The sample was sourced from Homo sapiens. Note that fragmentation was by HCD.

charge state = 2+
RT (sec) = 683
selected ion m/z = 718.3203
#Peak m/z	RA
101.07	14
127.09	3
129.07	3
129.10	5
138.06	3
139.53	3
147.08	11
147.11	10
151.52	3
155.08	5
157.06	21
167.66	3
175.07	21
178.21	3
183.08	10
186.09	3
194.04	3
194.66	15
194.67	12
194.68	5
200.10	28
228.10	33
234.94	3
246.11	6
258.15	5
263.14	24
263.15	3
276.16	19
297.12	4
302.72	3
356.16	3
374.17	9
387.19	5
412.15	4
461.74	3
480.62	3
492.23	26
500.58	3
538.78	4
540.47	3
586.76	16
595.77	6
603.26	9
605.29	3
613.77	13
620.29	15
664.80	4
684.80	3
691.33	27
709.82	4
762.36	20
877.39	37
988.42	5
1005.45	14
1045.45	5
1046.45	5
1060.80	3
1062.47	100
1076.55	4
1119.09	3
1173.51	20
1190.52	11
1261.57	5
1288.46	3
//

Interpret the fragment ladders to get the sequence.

The precursor is at m/z 718.3203, its charge is 2+, and its neutral mass is 1434.626 Da.

y ions in order from the C-terminus, measured from water plus a proton (19.018):
y1 147.11: +128.09 = K
y2 276.16: +129.05 = E
y4 492.23: +216.07 = a gap consistent with D + T, or E + S
y5 620.29: +128.06 = Q
y6 691.33: +71.04 = A
y7 762.36: +71.03 = A
y8 877.39: +115.03 = D
y9 1005.45: +128.06 = Q
y10 1062.47: +57.02 = G
y11 1190.52: +128.05 = Q
y12 1261.57: +71.05 = A
Subtract the last y ion from the whole peptide (MH+): 174.06 = maybe S + S

Start at 1.007 (a proton) and follow the b series from the N-terminus:
b2 175.07: +174.06 = maybe S + S
b3 246.11: +71.04 = A
b4 374.17: +128.06 = Q

Putting the steps together: {174.06}AQGQDAAQ{216.07}EK. This is not a full sequence.

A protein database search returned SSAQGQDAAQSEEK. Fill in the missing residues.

174.06 = SS (calculated 174.064)
216.07 = SE (calculated 216.075)
The peptide's calculated mass is 1434.622 Da.

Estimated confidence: 0.99
Marked peaks: imm. Q = 101.07; y1-H2O = 129.10; a2 = 147.08; y1 = 147.11; b2-H2O = 157.06; b2 = 175.07; int QG = 186.09; int AQ = 200.10; b3-H2O = 228.10; b3 = 246.11; y2-H2O = 258.15; y2 = 276.16; b4-H2O = 356.16; b4 = 374.17; y3-H2O = 387.19; y4 = 492.23; y11-H2O^2+ = 586.76; y11^2+ = 595.77; y5-NH3 = 603.26; y5 = 620.29; y6 = 691.33; y7 = 762.36; y8 = 877.39; y9-NH3 = 988.42; y9 = 1005.45; y10-NH3 = 1045.45; y10-NH3 M+1 = 1046.45; y10 = 1062.47; y11-NH3 = 1173.51; y11 = 1190.52; y12 = 1261.57